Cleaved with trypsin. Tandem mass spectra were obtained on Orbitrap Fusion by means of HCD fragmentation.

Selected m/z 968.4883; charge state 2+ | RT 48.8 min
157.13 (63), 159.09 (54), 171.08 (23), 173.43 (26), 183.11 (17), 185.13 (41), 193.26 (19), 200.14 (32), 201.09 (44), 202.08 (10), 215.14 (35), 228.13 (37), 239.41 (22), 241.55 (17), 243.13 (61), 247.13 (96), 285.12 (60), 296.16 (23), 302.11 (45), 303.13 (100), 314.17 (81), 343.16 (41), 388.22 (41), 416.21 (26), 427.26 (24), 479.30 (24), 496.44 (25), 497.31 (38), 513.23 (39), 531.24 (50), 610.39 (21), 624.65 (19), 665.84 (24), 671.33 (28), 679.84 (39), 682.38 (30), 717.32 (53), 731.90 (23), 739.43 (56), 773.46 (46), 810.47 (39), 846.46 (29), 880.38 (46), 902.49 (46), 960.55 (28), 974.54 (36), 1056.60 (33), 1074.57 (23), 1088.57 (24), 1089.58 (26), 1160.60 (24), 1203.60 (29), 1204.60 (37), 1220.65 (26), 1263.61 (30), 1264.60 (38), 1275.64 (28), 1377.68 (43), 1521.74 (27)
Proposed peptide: STNLDWYKGPTLLEALD
How sure: probable, 90%
Other contenders: none close
Mods: none | Monoisotopic mass: 1934.9626 Da | Mass error: -0.3 ppm | Intensity explained: 41% | Bond coverage: 7 of 16 | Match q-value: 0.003 | Termini: one end was not made by the enzyme | Residues the ladder does not order: S1-N3, K8-T11, L12-A15, L16-D17
Fragment matches: 159.09: imm. W, 171.08: b2-H2O, 247.13: y2, 285.12: b3-H2O, 296.16: int. LEA-H2O, 303.13: b3, 314.17: int. LEA, 343.16: int. NLD, 388.22: a4, 416.21: b4, 427.26: int. LLEA, 513.23: b5-H2O, 531.24: b5, 679.84: b12-H2O++, 717.32: b6, 880.38: b7, 1056.60: y10, 1263.61: b11, 1264.60: b11 iso1